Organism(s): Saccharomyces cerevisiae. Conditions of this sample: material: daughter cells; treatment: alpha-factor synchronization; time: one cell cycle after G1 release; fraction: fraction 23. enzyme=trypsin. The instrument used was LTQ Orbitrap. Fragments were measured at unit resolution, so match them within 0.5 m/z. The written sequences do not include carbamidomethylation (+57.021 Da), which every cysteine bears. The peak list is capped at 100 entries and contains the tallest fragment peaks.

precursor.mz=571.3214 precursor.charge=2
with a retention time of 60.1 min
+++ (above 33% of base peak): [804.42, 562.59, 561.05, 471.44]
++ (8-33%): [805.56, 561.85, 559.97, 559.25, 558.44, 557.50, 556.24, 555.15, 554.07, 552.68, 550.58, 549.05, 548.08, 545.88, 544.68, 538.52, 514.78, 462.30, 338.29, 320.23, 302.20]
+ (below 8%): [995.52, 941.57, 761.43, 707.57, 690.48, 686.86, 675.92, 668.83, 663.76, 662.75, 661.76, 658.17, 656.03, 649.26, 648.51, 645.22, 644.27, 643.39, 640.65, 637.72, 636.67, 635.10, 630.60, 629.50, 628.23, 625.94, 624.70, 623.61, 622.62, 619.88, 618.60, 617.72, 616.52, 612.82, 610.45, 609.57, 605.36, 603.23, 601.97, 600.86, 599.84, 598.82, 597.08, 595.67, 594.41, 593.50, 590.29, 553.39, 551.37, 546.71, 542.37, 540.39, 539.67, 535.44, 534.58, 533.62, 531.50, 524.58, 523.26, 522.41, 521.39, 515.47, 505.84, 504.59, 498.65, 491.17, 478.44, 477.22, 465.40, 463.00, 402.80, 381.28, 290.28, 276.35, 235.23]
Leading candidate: LSHPNIVSFK 99%
Monoisotopic mass: 1140.6291 Da; Matched intensity: 39%; Observed mass: 1140.628 Da
Assigned peaks: b3-H2O = 320.23, b3 = 338.29, y3 = 381.28, y4-H2O or y8-H2O 2+ = 462.30, y8 2+ = 471.44, y9 2+ = 514.78, precursor-H2O 2+ = 562.59, b7 = 761.43, y7 = 804.42, y7 13C = 805.56, y8 = 941.57, b9 = 995.52